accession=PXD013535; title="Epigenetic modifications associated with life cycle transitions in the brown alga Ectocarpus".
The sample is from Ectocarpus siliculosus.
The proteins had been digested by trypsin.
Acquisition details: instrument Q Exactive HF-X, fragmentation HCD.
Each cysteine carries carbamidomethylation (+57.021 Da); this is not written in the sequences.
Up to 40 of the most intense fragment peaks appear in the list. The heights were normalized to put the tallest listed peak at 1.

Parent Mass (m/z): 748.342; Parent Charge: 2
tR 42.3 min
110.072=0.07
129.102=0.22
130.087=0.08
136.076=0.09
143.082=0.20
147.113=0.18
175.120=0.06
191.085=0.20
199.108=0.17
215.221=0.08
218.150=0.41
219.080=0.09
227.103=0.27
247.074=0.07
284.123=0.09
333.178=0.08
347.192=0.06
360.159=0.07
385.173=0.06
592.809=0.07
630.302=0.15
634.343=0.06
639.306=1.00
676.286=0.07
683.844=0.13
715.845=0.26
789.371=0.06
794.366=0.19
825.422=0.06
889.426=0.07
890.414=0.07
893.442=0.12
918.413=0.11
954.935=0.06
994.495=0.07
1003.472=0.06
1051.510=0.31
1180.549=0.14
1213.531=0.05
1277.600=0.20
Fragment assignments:
147.113 y1 +K
218.150 y2 +A
347.192 y3 +E
634.343 y6 +SSI
794.366 y7 +C
893.442 y8 +V
994.495 y9 +T
1051.510 y10 +G
1180.549 y11 +E
1277.600 y12 +P
639.306 y12^2
219.080 b2 +SM
129.102 y1-H2O
130.087 y1-NH3
630.302 y12-H2O^2
191.085 a2
199.108 int(PE-CO)
227.103 int(PE)
284.123 int(PEG)
385.173 int(PEGT)
Leading candidate: SMPEGTVCSSIEAK
Posterior probability: 0.99
Chemical formula: C60H102N16O24S2
Matched intensity: 70%
Bond coverage: 10 of 13
Protein match: Uncharacterized protein (Esi_0092_0010, D7G8U3)
Protein positions: 106-119
Protein's organism: Ectocarpus siliculosus
Order not fixed by the main ion series: S1-M2, S9-I11